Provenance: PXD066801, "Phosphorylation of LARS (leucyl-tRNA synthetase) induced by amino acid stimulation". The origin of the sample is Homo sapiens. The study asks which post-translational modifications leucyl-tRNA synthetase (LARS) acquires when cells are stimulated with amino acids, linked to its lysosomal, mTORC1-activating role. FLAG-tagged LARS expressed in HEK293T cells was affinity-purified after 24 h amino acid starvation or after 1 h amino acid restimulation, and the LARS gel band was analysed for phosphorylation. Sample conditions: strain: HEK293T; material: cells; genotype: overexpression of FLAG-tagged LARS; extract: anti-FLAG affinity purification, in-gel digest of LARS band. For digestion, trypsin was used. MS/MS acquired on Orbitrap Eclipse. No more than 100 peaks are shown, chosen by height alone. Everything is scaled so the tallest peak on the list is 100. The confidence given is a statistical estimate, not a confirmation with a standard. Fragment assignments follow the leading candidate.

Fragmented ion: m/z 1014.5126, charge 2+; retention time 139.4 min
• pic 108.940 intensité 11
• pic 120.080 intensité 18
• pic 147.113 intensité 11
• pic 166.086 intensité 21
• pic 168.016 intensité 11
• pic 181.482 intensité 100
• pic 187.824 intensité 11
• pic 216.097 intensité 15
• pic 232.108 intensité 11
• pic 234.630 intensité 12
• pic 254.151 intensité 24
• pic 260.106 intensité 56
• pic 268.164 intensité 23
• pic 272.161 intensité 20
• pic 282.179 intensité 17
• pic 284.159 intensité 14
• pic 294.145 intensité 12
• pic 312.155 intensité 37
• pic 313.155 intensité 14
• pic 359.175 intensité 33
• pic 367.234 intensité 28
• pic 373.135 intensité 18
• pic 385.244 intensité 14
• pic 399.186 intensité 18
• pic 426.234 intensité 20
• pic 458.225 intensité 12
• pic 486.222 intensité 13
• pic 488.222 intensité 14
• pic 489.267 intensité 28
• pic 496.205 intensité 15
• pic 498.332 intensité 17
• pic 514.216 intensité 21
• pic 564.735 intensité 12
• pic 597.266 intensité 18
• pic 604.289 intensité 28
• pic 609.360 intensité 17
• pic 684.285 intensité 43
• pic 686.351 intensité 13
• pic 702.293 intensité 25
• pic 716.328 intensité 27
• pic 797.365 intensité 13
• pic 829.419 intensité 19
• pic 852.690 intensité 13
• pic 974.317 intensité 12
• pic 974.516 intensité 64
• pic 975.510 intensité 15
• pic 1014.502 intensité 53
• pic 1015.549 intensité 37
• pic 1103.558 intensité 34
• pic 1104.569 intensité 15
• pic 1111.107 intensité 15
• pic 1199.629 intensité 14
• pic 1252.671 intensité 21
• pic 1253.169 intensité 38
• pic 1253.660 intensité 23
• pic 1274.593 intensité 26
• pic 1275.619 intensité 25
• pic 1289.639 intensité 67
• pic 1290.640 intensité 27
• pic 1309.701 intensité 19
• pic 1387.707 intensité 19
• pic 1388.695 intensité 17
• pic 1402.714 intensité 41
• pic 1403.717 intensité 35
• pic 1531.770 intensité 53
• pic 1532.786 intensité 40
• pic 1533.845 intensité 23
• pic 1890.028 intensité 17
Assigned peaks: 166.086 [y1], 1199.629 [y10], 260.106 [b2], 359.175 [b3], 716.328 [b6], 829.419 [b7], 1274.593 [b11], 1387.707 [b12], 232.108 [a2], 120.080 [imm F]
Sequence: VC(cam)VIDEIGKMELFSQLF
Posterior probability: 85%
Calculated mass: 2027.0108 Da | Mass error: -0.1 ppm | Share of listed intensity explained: 15% | Backbone bonds with an ion: 7 of 16 | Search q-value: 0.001 | Species: Homo sapiens | Neutral mass: 2027.011 Da | Specificity: one end was not made by the enzyme | Order not shown by the fragments: V1-C2, I4-E6, G8-E11, F13-L16